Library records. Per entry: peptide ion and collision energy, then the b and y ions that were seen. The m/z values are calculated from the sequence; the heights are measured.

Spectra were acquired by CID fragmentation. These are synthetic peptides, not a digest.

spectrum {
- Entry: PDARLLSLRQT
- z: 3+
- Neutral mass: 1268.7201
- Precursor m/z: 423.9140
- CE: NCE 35
717.425	2 y6
666.393	2 b6
604.341	21 y5
586.841	100 y10^2
575.838	6 b10^2
553.309	4 b5
529.327	44 y9^2
517.309	6 y4
511.809	6 b9^2
493.809	4 y8^2
440.225	2 b4
415.758	9 y7^2
404.225	6 y3
377.216	3 b7^2
333.700	11 b6^2
277.158	3 b5^2
220.616	2 b4^2
213.087	5 b2
}

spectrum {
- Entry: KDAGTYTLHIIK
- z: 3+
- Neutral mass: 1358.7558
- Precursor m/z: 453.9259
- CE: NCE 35
1045.604	1 y9
988.583	1 y8
987.489	1 b9
887.535	7 y7
850.430	4 b8
737.346	8 b7
724.472	22 y6
636.299	11 b6
623.424	25 y5
616.338	100 y11^2
607.332	49 b11^2
558.824	16 y10^2
550.790	18 b10^2
523.306	11 y9^2
510.340	38 y4
494.248	22 b9^2
473.235	9 b5
444.271	12 y7^2
425.719	2 b8^2
373.281	13 y3
369.177	5 b7^2
362.739	14 y6^2
312.216	8 y5^2
260.197	8 y2
255.674	11 y4^2
244.129	3 b2
237.121	1 b5^2
187.144	3 y3^2
147.113	9 y1
130.602	2 y2^2
}

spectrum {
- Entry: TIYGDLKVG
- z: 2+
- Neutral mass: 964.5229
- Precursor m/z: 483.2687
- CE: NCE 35
791.430	9 b7
751.398	100 y7
663.335	2 b6
588.335	14 y6
550.251	2 b5
531.314	2 y5
445.753	10 b8^2
435.224	1 b4
416.287	3 y4
396.219	2 b7^2
378.202	5 b3
376.203	12 y7^2
303.203	2 y3
215.139	29 b2
175.108	3 y2
}

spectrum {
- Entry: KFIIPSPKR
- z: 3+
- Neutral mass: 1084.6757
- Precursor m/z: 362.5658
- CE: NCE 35
697.436	5 y6
584.352	45 y5
502.339	10 b4
487.299	10 y4
479.298	100 y8^2
405.763	30 y7^2
400.267	15 y3
349.221	15 y6^2
292.679	20 y5^2
200.637	10 y3^2
}

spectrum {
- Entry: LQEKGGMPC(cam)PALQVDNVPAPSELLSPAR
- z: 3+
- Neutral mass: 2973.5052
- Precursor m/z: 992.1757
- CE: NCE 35
1837.894	5 b17
1692.891	1 y16
1624.782	1 b15
1564.833	2 y15
1509.755	1 b14
1465.765	6 y14
1410.687	2 b13
1400.704	1 b27^2
1367.189	2 y26^2
1350.738	4 y13
1316.659	5 b25^2
1302.667	2 y25^2
1282.628	6 b12
1273.143	3 b24^2
1238.620	4 y24^2
1236.695	4 y12
1216.601	4 b23^2
1210.109	3 y23^2
1181.598	2 y22^2
1169.544	2 b11
1160.059	3 b22^2
1137.626	100 y11
1116.078	7 y21^2
1098.507	1 b10
1095.538	5 b21^2
1040.573	4 y10
1001.454	4 b9
969.536	13 y9
967.977	3 b18^2
939.010	2 y18^2
919.450	75 b17^2
903.491	2 y17^2
872.484	3 y8
869.916	10 b16^2
846.949	3 y16^2
841.424	4 b8
812.895	4 b15^2
785.452	2 y7
782.920	4 y15^2
755.381	5 b14^2
744.371	13 b7
733.386	1 y14^2
705.847	1 b13^2
675.872	1 y13^2
656.409	2 y6
641.818	2 b12^2
613.330	2 b6
585.276	2 b11^2
569.317	11 y11^2
556.309	1 b5
549.757	1 b10^2
543.325	2 y5
499.287	1 b4
485.272	5 y9^2
430.241	5 y4
371.193	1 b3
343.209	2 y3
}

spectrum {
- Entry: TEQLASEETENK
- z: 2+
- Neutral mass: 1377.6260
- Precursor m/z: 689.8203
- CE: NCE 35
1232.528	7 b11
1148.543	24 y10
1118.485	15 b10
1020.484	40 y9
989.442	13 b9
907.400	93 y8
888.395	12 b8
836.363	100 y7
759.352	8 b7
749.331	28 y6
639.296	3 y11^2
630.309	19 b6
620.289	21 y5
574.775	64 y10^2
543.277	44 b5
510.746	1 y9^2
491.246	22 y4
472.240	34 b4
454.204	10 y8^2
390.198	9 y3
359.156	20 b3
261.156	8 y2
231.098	8 b2
}

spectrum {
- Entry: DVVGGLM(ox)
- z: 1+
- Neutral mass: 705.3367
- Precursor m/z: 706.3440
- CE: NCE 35
591.317	2 y6
541.298	100 b6
492.249	86 y5
428.214	7 b5
393.180	65 y4
336.159	14 y3
279.137	16 y2
}

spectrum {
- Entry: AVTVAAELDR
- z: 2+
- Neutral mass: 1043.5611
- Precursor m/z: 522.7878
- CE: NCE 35
870.457	65 b9
773.415	34 y7
755.430	7 b8
674.347	20 y6
642.346	17 b7
603.310	13 y5
532.273	100 y4
513.303	52 b6
487.269	6 y9^2
442.266	10 b5
437.735	3 y8^2
403.230	32 y3
387.211	89 y7^2
371.229	11 b4
290.146	7 y2
272.160	54 b3
175.119	45 y1
}